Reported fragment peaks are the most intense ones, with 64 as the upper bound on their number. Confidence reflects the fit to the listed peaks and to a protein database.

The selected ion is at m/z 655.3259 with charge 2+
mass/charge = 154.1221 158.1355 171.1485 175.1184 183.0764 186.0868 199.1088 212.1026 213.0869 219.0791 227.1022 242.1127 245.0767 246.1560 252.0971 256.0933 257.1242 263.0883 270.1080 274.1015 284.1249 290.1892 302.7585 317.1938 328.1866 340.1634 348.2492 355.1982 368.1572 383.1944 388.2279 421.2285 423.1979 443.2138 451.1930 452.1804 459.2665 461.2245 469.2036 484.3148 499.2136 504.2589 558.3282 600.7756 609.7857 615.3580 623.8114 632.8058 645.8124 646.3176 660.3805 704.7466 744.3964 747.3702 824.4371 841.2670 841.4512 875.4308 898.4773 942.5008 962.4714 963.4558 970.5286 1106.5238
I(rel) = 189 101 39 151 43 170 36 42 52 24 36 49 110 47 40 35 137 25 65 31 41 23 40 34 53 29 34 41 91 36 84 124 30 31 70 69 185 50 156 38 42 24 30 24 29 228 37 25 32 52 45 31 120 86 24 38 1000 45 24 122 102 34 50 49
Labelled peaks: y1 175.1184 | y2 246.1560 | y3 317.1938 | y4 388.2279 | y5 459.2665 | y6 558.3282 | y7 615.3580 | y8 744.3964 | y9 841.4512 | y9²⁺ 421.2285 | y10 942.5008 | b2 183.0764 | b4 368.1572 | b5 469.2036 | b5-H2O 451.1930 | b5-NH3 452.1804 | a3 212.1026 | a4 340.1634 | p-H2O²⁺ 646.3176 | GQ internal 186.0868 | TP internal 199.1088 | PE internal 227.1022 | AGQ internal 257.1242 | PEG internal 284.1249 | PEGV internal 383.1944
Best match: [-17.0265]-QAGQTPEGVAAAAR, probability 0.99
PTMs: cyclisation to pyroglutamate on the N-terminus
Molecular formula: C54H88N18O20
Calculated monoisotopic mass: 1308.6422 Da
Mass error: -3.8 ppm
Bonds covered: 11 of 13
Observed mass: 1308.637 Da
Residues the ladder does not order: Q1-A2, G3-Q4

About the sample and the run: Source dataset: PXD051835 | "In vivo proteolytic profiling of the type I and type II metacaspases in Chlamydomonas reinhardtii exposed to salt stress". Species sampled: Chlamydomonas reinhardtii. Cell lysis, protein N-termini and lysines butyrylated with light (wild type) or heavy 13C4 (mutant) NHS-butyrate, 1:1 mixing, ArgC-like trypsin digestion, SCX N-terminal peptide enrichment, methionine oxidation; nanoLC C18, Q Exactive HF DDA top-8. The sample: material: cells; extract: N-terminal peptides enriched by strong cation exchange; mix: wild type (light label) and metacaspase mutant (heavy label). The digest was prepared with trypsin. Instrument = Q Exactive HF; fragmentation = HCD.